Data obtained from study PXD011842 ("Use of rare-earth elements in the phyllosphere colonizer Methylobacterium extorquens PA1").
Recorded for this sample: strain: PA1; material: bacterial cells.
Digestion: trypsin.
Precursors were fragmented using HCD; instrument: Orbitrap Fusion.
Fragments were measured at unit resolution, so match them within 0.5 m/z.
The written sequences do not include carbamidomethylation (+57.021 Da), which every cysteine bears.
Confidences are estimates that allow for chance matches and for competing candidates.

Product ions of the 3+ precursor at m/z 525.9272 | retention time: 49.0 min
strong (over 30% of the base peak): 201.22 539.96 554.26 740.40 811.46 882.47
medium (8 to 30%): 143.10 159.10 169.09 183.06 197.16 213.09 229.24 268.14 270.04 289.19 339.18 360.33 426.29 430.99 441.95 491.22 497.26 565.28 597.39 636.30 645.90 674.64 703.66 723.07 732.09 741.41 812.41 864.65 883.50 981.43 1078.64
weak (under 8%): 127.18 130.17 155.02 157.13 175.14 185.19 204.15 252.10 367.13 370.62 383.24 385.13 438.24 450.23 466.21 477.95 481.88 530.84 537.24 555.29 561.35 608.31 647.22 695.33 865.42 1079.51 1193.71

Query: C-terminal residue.
That is arginine (R).

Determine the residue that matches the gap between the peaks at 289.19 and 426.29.
Here the gap is 137.10, a match for histidine (H) with its residue mass of 137.06.

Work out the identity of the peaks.
175.14 [y1 +R]; 289.19 [y2 +N]; 426.29 [y3 +H]; 497.26 [y4 +A]; 554.26 [y5 +G]; 740.40 [y6 +W]; 811.46 [y7 +A]; 882.47 [y8 +A]; 441.95 [y8++]; 981.43 [y9 +V]; 491.22 [y9++]; 1078.64 [y10 +P]; 539.96 [y10++]; 360.33 [y10+++]; 1193.71 [y11 +D]; 597.39 [y11++]; 645.90 [y12++ +P]; 430.99 [y12+++]; 674.64 [y13++ +G]; 732.09 [y14++ +D]; 229.24 [b2 +ID]; 383.24 [b4 +GP]; 157.13 [y1-H2O]; 537.24 [y5-NH3]; 723.07 [y14-H2O++]; 268.14 [b3-H2O]; 201.22 [a2]; 159.10 [imm. W]; 555.29 [y5 iso1]; 741.41 [y6 iso1]; 812.41 [y7 iso1]; 883.50 [y8 iso1]

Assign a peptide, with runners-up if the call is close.
1. IDGPDPVAAWGAHNR (99%)